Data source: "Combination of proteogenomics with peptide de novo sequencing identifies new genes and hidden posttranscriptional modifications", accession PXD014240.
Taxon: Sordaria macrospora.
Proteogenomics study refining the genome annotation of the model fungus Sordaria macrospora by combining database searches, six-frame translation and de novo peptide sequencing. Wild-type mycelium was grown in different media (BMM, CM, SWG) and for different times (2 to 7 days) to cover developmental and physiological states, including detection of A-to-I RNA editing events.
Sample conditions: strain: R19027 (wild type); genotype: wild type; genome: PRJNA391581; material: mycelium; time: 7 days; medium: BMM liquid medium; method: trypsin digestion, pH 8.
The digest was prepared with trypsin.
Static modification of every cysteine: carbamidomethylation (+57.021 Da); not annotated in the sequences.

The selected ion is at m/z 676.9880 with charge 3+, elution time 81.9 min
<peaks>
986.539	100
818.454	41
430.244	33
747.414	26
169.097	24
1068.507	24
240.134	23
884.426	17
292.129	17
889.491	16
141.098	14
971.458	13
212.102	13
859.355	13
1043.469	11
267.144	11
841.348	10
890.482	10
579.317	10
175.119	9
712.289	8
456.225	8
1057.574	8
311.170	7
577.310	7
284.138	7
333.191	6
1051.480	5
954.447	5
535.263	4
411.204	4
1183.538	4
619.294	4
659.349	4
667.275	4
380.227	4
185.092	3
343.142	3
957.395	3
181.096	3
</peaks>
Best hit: GGPMLYQVDPSGSYFPWK
Reliability: firm, 99%
Chemical formula: C96H133N21O26S
Theoretical neutral mass: 2027.9451 Da
Explained intensity: 26%
Bond coverage: 11 of 17
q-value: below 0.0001
From protein: Proteasome subunit alpha type (SMACR_06755, A0A8S8ZT95)
Order not shown by the fragments: G1-P3, Q7-V8, G12-Y14, W17-K18
Fragment assignments: 212.10 [b3], 333.19 [y2], 343.14 [b4], 430.24 [y3], 456.23 [b5], 577.31 [y4], 619.29 [b6], 884.43 [y7], 971.46 [y8], 1051.48 [y9-17], 1068.51 [y9], 1183.54 [y10]
Looks chimeric with: FGSEYGAFLAPAAAPYLQR, charge 3, m/z 677.01; its peaks: 175.12 [y1], 292.13 [b3], 712.29 [b7], 747.41 [y6], 818.45 [y7], 859.36 [b8], 889.49 [y8], 986.54 [y9], 1057.57 [y10]